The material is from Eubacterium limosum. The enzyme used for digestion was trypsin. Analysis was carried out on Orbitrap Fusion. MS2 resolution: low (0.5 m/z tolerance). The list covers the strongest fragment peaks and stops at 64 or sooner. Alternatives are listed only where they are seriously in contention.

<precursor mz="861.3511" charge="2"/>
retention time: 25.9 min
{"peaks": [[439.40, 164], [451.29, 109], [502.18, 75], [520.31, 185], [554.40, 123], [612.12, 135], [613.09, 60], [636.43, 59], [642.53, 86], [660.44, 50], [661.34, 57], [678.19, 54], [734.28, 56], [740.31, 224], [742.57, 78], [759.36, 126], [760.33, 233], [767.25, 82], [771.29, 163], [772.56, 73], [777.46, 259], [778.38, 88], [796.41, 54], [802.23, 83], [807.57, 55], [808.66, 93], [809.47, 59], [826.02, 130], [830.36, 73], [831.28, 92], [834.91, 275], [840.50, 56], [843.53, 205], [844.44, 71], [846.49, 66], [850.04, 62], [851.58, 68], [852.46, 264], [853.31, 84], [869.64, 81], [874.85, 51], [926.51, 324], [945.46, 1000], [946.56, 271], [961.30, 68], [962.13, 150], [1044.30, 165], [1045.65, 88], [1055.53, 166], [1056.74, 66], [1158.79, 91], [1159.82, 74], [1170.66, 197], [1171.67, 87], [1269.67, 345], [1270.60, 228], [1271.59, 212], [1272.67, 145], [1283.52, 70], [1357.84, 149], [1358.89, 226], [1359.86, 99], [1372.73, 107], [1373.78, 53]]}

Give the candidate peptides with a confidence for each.
YGETTDEGEWDYTR (firm)

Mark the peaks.
y3: 439.40
b4: 451.29
y4: 554.40
y10(2+): 636.43
y5: 740.31
b7: 796.41
y6-18: 851.58
y6: 869.64
y7: 926.51
y8: 1055.53
y9: 1170.66
y9 M+1: 1171.67
b11: 1283.52
y11: 1372.73
y11 M+1: 1373.78

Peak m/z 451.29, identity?
m/z 451.29, ion b4, the first 4 residues (YGET), charge 1+.

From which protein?
CRISPR-associated helicase Cas3 (cas3, A0ABT5UU26), residues 391 to 404 (shared; other genes: 2).

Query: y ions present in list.
y3, y4, y5, y6, y7, y8, y9, y10 and y11.